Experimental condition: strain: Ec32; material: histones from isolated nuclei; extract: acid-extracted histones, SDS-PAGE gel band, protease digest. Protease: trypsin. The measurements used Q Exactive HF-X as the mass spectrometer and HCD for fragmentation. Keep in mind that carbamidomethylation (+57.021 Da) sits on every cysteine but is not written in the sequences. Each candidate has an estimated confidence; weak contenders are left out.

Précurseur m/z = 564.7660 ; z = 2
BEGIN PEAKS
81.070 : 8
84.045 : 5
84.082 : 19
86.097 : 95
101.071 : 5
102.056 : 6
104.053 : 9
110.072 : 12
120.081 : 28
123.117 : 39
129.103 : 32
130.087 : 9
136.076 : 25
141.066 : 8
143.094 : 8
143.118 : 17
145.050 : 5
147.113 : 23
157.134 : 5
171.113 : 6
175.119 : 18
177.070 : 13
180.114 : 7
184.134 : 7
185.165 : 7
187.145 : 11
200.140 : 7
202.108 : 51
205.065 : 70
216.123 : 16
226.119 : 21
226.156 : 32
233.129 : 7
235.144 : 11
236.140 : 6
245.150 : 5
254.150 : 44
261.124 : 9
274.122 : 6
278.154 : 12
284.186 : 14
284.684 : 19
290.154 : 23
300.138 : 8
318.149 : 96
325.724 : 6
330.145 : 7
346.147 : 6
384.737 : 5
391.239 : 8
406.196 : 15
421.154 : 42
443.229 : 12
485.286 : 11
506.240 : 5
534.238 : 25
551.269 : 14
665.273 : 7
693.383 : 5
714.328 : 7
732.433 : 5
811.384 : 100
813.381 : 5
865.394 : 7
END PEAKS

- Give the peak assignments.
  147.113 y1 | 278.154 y2 | 391.239 y3 | 551.269 y4 | 714.328 y5 | 811.384 y6 | 406.196 y6^2 | 205.065 b2 | 318.149 b3 | 129.103 y1-18 | 130.087 y1-17 | 534.238 y4-17 | 141.066 b2-64 | 254.150 b3-64 | 300.138 b3-18 | 177.070 a2 | 290.154 a3 | 143.118 int. GI-28 | 171.113 int. GI | 233.129 int. PY-28 | 261.124 int. PY | 274.122 int. CI | 421.154 int. PYC | 84.082 Imm-K-17 | 86.097 Imm-L/I | 104.053 Imm-M | 136.076 Imm-Y

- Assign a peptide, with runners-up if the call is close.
  M[Oxidation]GIPYCIMK
Confidence: high, 99%

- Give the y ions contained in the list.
  y1, y2, y3, y4, y5 and y6.

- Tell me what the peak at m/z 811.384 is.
  m/z 811.384 is labelled y6, which refers to the last 6 residues (PYCIMK), charge 1+.